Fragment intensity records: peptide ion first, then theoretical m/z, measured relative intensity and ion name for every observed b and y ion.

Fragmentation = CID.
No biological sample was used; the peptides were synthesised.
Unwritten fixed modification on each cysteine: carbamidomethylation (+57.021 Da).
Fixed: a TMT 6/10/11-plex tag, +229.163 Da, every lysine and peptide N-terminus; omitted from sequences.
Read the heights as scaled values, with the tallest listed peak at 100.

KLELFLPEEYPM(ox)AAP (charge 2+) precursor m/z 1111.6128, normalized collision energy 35
502.233 = 3 [y5]
587.428 = 1 [b1]
665.296 = 1 [y6]
714.947 = 1 [b8^2+]
779.468 = 7 [b9^2+]
829.555 = 2 [b3]
861.000 = 19 [b10^2+]
909.526 = 3 [b11^2+]
942.639 = 3 [b4]
983.044 = 11 [b12^2+]
1018.563 = 40 [b13^2+]
1020.434 = 6 [y9]
1054.081 = 100 [b14^2+]
1089.707 = 7 [b5]
1202.791 = 24 [b6]
1428.887 = 3 [b8]
1557.929 = 5 [b9]
1720.993 = 19 [b10]

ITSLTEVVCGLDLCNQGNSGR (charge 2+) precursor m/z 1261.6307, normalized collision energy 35
433.215 = 6 [y4]
444.302 = 6 [b2]
490.237 = 8 [y5]
531.334 = 23 [b3]
618.295 = 11 [y6]
644.418 = 31 [b4]
725.812 = 3 [y13^2+]
732.338 = 11 [y7]
745.466 = 19 [b5]
824.880 = 3 [y15^2+]
874.508 = 65 [b6]
889.401 = 5 [y16^2+]
892.369 = 19 [y8]
973.577 = 87 [b7]
996.467 = 3 [y18^2+]
1005.453 = 100 [y9]
1072.645 = 74 [b8]
1090.507 = 10 [y20^2+]
1120.480 = 34 [y10]
1232.676 = 29 [b9]
1233.564 = 31 [y11]
1289.697 = 8 [b10]
1290.586 = 37 [y12]
1402.781 = 18 [b11]
1450.616 = 47 [y13]
1517.808 = 69 [b12]
1549.685 = 50 [y14]
1630.892 = 16 [b13]
1648.753 = 27 [y15]
1777.796 = 13 [y16]
1790.923 = 5 [b14]
1878.843 = 16 [y17]
1904.966 = 5 [b15]
1991.927 = 8 [y18]

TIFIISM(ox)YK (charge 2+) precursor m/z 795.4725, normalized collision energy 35
331.218 = 27 [b1]
376.276 = 25 [y1]
443.749 = 5 [y5^2+]
444.302 = 50 [b2]
539.339 = 41 [y2]
573.825 = 2 [y7^2+]
591.370 = 65 [b3]
630.367 = 2 [y8^2+]
686.374 = 26 [y3]
704.454 = 100 [b4]
773.406 = 77 [y4]
817.539 = 69 [b5]
886.491 = 45 [y5]
904.570 = 30 [b6]
999.575 = 28 [y6]
1051.606 = 9 [b7]
1146.643 = 45 [y7]
1214.669 = 15 [b8]
1259.727 = 19 [y8]

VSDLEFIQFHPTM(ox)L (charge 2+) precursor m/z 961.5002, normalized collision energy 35
477.238 = 41 [y4]
501.758 = 35 [y8^2+]
531.298 = 47 [b3]
644.382 = 12 [b4]
723.385 = 59 [b10^2+]
761.365 = 6 [y6]
771.911 = 6 [b11^2+]
773.424 = 53 [b5]
822.435 = 29 [b12^2+]
889.424 = 12 [y7]
895.953 = 76 [b13^2+]
920.493 = 100 [b6]
1033.577 = 53 [b7]
1149.576 = 12 [y9]
1161.635 = 65 [b8]
1308.704 = 76 [b9]
1391.703 = 18 [y11]
1445.763 = 94 [b10]
1593.762 = 6 [y13]

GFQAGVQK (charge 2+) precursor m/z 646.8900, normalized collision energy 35
287.192 = 23 [b1]
376.276 = 95 [y1]
434.260 = 37 [b2]
503.798 = 7 [y7^2+]
504.334 = 100 [y2]
562.319 = 93 [b3]
603.403 = 26 [y3]
660.424 = 74 [y4]
690.377 = 30 [b5]
731.461 = 81 [y5]
789.446 = 60 [b6]
859.520 = 33 [y6]
917.504 = 47 [b7]
1006.588 = 16 [y7]